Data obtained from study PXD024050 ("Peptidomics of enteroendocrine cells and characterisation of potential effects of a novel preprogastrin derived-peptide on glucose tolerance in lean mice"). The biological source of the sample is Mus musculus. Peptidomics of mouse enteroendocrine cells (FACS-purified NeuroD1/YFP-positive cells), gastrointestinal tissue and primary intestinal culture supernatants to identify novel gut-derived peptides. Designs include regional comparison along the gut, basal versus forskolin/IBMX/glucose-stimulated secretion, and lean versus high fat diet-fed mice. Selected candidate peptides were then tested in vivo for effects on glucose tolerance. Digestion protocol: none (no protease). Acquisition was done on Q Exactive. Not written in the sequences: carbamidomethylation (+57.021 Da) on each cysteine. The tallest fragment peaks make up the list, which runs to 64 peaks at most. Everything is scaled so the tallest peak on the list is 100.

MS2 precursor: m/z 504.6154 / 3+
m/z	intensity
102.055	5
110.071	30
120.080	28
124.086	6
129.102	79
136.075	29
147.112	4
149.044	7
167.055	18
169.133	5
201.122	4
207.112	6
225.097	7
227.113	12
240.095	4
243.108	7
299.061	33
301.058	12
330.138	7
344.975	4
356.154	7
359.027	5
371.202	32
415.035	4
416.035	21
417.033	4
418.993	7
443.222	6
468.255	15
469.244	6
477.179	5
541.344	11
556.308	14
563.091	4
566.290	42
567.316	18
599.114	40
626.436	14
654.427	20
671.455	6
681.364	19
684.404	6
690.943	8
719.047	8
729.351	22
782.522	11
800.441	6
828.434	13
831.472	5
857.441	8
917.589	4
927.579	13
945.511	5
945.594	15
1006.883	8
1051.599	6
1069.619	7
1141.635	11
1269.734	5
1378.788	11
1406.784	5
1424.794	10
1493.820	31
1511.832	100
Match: RVDPVNFKLLSHS
How sure: high
PTMs: none
Chemical formula: C68H110N20O19
Precursor error: -0.8 ppm
Explained intensity: 39%
Bonds covered: 10 of 12
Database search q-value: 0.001
Source protein: Hemoglobin subunit alpha (HBA, P01966)
Annotated peaks:
102.055	5	?
110.071	30	Imm-H
120.080	28	b2-NH3++
124.086	6	?
129.102	79	?
136.075	29	?
147.112	4	?
149.044	7	?
167.055	18	?
169.133	5	?
201.122	4	?
207.112	6	?
225.097	7	y2-H2O
227.113	12	?
240.095	4	?
243.108	7	y2
299.061	33	?
301.058	12	?
330.138	7	y3
344.975	4	?
356.154	7	?
359.027	5	?
371.202	32	b3
415.035	4	?
416.035	21	?
417.033	4	?
418.993	7	?
443.222	6	y4
468.255	15	b4
469.244	6	?
477.179	5	?
541.344	11	?
556.308	14	y5
563.091	4	?
566.290	42	?
567.316	18	b5
599.114	40	?
626.436	14	?
654.427	20	?
671.455	6	?
681.364	19	b6
684.404	6	y6
690.943	8	?
719.047	8	?
729.351	22	?
782.522	11	?
800.441	6	a7
828.434	13	b7
831.472	5	y7
857.441	8	?
917.589	4	?
927.579	13	?
945.511	5	y8
945.594	15	?
1006.883	8	?
1051.599	6	b9-H2O
1069.619	7	b9
1141.635	11	y10
1269.734	5	b11
1378.788	11	a12
1406.784	5	b12
1424.794	10	?
1493.820	31	?
1511.832	100	precursor